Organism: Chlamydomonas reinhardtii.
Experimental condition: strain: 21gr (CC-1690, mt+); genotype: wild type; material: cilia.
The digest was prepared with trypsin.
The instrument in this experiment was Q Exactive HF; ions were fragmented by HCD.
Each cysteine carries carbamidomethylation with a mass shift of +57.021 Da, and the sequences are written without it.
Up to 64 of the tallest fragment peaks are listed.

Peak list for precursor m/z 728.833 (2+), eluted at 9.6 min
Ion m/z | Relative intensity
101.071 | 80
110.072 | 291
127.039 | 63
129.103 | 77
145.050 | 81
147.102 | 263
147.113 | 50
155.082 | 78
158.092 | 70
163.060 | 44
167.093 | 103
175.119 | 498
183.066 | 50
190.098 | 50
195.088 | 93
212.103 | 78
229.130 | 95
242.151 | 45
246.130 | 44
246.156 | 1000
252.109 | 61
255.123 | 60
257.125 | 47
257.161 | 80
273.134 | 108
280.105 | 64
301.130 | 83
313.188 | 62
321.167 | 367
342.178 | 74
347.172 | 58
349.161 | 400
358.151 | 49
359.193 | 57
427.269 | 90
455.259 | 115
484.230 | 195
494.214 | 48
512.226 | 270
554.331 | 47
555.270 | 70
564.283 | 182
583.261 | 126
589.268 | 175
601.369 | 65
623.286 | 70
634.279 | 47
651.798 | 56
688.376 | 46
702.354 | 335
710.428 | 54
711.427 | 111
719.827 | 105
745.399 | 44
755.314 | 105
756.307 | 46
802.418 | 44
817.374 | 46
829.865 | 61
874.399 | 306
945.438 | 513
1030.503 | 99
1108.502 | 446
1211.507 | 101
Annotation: 175.119 -> y1; 246.156 -> y2; 589.268 -> y7; 702.354 -> y8; 817.374 -> y9; 874.399 -> y10; 945.438 -> y11; 1108.502 -> y12; 623.286 -> y13(2+); 651.798 -> y14(2+); 155.082 -> b2; 212.103 -> b3; 349.161 -> b4; 512.226 -> b5; 583.261 -> b6; 755.314 -> b8; 1211.507 -> b14; 158.092 -> y1-NH3; 229.130 -> y2-NH3; 494.214 -> b5-H2O; 321.167 -> a4; 484.230 -> a5; 555.270 -> a6; 719.827 -> precursor-H2O(2+); 167.093 -> internal GH-CO; 195.088 -> internal GH; 252.109 -> internal GGH; 273.134 -> internal HY-CO; 301.130 -> internal HY; 358.151 -> internal GHY; 110.072 -> H immonium
Call: PGGHYAGDLGGGGDAR
Match confidence: near certain
Mods: none; Calculated mass: 1455.6491 Da; Share of listed intensity explained: 73%; Protein: non-specific serine/threonine protein kinase (CHLRE_12g560350v5, A0A2K3D5H6); Protein positions: 624-639; Protein's organism: Chlamydomonas reinhardtii; Precursor neutral mass: 1455.651 Da